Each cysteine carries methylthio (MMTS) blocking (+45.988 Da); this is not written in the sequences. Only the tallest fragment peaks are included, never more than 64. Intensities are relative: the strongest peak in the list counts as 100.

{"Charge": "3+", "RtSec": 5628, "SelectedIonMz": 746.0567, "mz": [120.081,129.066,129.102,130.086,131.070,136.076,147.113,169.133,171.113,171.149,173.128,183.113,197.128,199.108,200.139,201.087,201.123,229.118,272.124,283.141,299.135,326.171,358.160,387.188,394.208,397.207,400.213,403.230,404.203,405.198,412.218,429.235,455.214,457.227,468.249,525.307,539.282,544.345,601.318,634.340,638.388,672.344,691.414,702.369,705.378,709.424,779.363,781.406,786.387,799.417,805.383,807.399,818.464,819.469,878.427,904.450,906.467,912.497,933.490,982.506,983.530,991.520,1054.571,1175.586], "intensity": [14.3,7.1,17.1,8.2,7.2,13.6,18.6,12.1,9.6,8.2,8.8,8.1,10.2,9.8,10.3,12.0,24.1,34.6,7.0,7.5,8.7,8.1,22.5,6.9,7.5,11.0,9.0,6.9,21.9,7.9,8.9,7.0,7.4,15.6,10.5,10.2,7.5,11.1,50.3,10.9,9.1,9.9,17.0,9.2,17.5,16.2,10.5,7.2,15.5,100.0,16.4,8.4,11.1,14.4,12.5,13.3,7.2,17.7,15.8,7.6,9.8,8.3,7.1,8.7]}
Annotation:
147.113 y(1)
405.198 y(3)
601.318 y(5)
702.369 y(6)
799.417 y(7)
400.213 y(7)^2+
912.497 y(8)
1054.571 y(10)
229.118 b(2)
358.160 b(3)
457.227 b(4)
786.387 b(7)
982.506 b(9)
129.102 y(1)-H2O
130.086 y(1)-NH3
387.188 y(3)-H2O
781.406 y(7)-H2O
201.123 a(2)
429.235 a(4)
169.133 internal PV-CO
171.113 internal VA
197.128 internal PV
199.108 internal TP
201.087 internal AE
272.124 internal AEA
326.171 internal PVE
397.207 internal PVAE
455.214 internal PVEE
539.282 internal PVAEAA
Best candidate: VEEVIDTPVAEAAIPTPVEEK (confident)
Molecular formula: C99H162N22O36
Monoisotopic mass: 2235.1522 Da
Precursor error: -1.8 ppm
Share of listed intensity explained: 55%
Taxon: Marchantia polymorpha
Measured neutral mass: 2235.148 Da
Residues the ladder does not order: V1-E2, I5-T7, P8-V9, A10-E11, P17-V18

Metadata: Sample source (organism): Marchantia polymorpha. Proteins were subjected to digestion with trypsin. Fragmentation: HCD; instrument: Orbitrap Exploris 480.